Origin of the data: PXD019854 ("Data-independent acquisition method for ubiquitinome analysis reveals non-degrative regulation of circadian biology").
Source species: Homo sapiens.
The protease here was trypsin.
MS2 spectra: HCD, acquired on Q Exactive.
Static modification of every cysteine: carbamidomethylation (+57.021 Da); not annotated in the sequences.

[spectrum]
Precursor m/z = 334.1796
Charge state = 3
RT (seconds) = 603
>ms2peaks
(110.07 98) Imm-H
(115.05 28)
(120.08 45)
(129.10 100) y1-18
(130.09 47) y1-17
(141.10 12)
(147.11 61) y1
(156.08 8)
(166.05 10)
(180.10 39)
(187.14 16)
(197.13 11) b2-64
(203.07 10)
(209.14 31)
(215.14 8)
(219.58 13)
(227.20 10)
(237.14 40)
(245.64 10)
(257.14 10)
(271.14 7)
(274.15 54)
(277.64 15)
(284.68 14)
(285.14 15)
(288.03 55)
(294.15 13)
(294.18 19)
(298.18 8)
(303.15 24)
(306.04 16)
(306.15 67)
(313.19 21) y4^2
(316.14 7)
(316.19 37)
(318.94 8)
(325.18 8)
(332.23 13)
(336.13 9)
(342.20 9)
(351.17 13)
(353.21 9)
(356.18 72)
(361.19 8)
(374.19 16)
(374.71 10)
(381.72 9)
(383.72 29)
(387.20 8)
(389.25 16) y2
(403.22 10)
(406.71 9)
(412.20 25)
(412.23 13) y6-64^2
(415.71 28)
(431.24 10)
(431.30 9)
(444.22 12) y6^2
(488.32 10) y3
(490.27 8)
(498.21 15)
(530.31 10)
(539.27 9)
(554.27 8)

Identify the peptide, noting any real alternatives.
IM[Oxidation]DHVK[GG]K [very high]